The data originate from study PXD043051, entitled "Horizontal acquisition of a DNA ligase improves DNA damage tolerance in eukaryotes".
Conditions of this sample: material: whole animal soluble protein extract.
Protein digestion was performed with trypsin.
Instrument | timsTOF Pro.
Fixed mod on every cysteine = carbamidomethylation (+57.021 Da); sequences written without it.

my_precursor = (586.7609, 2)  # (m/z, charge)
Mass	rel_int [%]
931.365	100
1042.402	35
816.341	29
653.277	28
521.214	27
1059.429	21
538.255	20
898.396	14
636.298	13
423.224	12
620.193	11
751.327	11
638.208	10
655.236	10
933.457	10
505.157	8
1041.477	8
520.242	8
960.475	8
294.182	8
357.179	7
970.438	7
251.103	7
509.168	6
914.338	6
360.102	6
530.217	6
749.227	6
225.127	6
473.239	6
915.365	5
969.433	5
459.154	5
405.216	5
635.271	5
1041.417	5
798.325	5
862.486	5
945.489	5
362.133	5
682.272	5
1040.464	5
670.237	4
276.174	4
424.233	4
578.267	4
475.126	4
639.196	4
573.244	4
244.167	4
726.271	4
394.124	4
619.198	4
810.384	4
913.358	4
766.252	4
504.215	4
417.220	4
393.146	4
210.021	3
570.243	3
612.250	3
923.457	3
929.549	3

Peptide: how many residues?
It contains 9 residues.

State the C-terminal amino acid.
Lysine, K.

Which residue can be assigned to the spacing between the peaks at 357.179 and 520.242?
gap=163.063; residue=tyrosine (Y); residue mass=163.063

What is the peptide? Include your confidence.
LQDYDDEFK
Assignment confidence: very strong, 99%

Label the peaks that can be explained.
294.18 [y_2+], 423.22 [y_3+], 538.26 [y_4+], 653.28 [y_5+], 816.34 [y_6+], 931.37 [y_7+], 1059.43 [y_8+], 530.22 [y_8++], 357.18 [b_3+], 520.24 [b_4+], 635.27 [b_5+], 405.22 [y_3-H2O+], 798.33 [y_6-H2O+], 913.36 [y_7-H2O+], 914.34 [y_7-NH3+], 1041.42 [y_8-H2O+], 1042.40 [y_8-NH3+], 521.21 [y_8-H2O++], 225.13 [b_2-NH3+], 360.10 [int. DDE], 394.12 [int. DYD]

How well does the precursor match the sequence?
The calculated m/z is 586.7589, so the error is +3.3 ppm.